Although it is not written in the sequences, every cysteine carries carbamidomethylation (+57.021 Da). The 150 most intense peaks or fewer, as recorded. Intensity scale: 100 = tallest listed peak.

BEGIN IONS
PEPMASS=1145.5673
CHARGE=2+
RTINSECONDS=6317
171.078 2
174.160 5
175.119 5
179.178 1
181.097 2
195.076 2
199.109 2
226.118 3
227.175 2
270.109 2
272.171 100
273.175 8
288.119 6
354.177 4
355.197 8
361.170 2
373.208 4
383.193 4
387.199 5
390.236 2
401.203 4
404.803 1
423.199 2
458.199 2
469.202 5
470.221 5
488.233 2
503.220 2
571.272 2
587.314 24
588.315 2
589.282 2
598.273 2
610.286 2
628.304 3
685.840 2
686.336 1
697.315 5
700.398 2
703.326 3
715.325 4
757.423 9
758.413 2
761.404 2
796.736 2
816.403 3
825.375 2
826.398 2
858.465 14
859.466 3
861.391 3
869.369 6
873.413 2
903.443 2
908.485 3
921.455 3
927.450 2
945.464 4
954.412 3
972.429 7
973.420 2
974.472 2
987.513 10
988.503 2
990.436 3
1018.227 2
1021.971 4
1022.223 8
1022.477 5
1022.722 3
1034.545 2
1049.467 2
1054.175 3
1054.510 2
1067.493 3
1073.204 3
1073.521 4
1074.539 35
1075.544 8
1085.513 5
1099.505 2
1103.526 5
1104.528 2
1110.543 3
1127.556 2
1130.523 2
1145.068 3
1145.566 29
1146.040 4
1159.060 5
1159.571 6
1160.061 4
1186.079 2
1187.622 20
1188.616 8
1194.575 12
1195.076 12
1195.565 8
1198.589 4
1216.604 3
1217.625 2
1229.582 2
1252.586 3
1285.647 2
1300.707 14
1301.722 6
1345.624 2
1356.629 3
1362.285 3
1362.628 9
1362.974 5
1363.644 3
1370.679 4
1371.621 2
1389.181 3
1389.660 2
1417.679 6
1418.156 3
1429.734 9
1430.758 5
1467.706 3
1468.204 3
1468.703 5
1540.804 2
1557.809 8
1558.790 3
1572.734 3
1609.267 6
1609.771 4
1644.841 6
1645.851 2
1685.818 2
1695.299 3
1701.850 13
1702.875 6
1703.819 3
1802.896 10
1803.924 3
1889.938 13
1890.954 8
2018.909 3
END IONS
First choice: ETGISTGSQELLSETGISLDPR, probability 99%
Modifications: none
Chemical formula: C95H160N26O39
Share of listed intensity explained: 59%
Bond coverage: 18 of 21
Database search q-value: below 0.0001
Neutral mass: 2289.120 Da
Stretches of unproven order: E1-G3, S18-L19
Ions assigned:
* 175.119 = y1
* 227.175 = int. LL
* 270.109 = b3-18
* 272.171 = y2
* 273.175 = y2 M+1
* 288.119 = b3
* 373.208 = a4
* 383.193 = b4-18
* 387.199 = y3
* 401.203 = b4
* 470.221 = b5-18
* 488.233 = b5
* 571.272 = b6-18
* 587.314 = y5
* 588.315 = y5 M+1
* 589.282 = b6
* 700.398 = y6
* 715.325 = b8-18
* 757.423 = y7
* 858.465 = y8
* 859.466 = y8 M+1
* 861.391 = b9
* 945.464 = y18^2
* 972.429 = b10-18
* 973.420 = b10-17
* 987.513 = y9
* 990.436 = b10
* 1074.539 = y10
* 1075.544 = y10 M+1
* 1085.513 = b11-18
* 1103.526 = b11
* 1104.528 = b11 M+1
* 1145.566 = parent^2
* 1187.622 = y11
* 1188.616 = a12
* 1198.589 = b12-18
* 1216.604 = b12
* 1300.707 = y12
* 1429.734 = y13
* 1557.809 = y14
* 1572.734 = b16-18
* 1644.841 = y15
* 1645.851 = y15 M+1
* 1685.818 = b17-18
* 1701.850 = y16
* 1703.819 = b17
* 1802.896 = y17
* 1889.938 = y18
* 1890.954 = y18 M+1

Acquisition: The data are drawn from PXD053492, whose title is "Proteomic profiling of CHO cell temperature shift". This one is from Cricetulus griseus. The sample: strain: CHO-K1 (monoclonal antibody producing); material: cells; medium: SFM-II; treatment: 37 °C (no shift). Enzymatic digestion was performed using trypsin. For these measurements the instrument was Orbitrap Eclipse and fragmentation was done by HCD.